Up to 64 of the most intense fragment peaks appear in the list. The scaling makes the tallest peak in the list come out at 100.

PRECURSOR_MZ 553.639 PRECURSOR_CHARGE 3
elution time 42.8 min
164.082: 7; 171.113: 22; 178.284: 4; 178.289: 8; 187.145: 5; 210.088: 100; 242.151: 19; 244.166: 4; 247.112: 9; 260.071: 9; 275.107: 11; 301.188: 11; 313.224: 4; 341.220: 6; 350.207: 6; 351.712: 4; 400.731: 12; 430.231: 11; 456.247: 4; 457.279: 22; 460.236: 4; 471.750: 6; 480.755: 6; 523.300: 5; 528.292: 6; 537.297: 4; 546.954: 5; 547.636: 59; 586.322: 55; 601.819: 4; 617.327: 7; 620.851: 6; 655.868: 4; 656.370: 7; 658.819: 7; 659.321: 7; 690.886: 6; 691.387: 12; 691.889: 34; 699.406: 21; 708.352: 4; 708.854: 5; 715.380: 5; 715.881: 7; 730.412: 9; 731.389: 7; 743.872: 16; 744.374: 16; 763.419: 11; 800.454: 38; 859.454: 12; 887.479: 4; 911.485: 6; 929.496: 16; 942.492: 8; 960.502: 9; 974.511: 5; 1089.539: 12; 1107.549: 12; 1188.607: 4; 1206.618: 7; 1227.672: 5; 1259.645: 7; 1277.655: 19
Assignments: {"244.166": "y2", "301.188": "y3", "457.279": "y5", "586.322": "y6", "699.406": "y7", "350.207": "y7^2", "800.454": "y8", "400.731": "y8^2", "929.496": "y9", "617.327": "b6", "730.412": "b7", "859.454": "b8", "430.231": "b8^2", "960.502": "b9", "480.755": "b9^2", "537.297": "b10^2", "601.819": "b11^2", "1259.645": "b12", "911.485": "y9-H2O", "456.247": "y9-H2O^2", "942.492": "b9-H2O", "471.750": "b9-H2O^2", "528.292": "b10-H2O^2", "547.636": "precursor-H2O^3"}
Leading candidate: VKNTSSLETIEGVGPK - 99%
Mods: none
Monoisotopic mass: 1657.8887 Da
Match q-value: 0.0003
Precursor neutral mass: 1657.895 Da

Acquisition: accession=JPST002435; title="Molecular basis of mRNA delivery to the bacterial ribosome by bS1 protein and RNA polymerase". The sample was obtained from Escherichia coli. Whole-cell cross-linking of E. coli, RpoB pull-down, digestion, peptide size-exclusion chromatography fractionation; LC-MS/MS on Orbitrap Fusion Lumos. Conditions of this sample: fraction: peptide SEC fraction 10. Digested with trypsin. The fragmentation method was HCD, and the measurements were made on Orbitrap Fusion Lumos.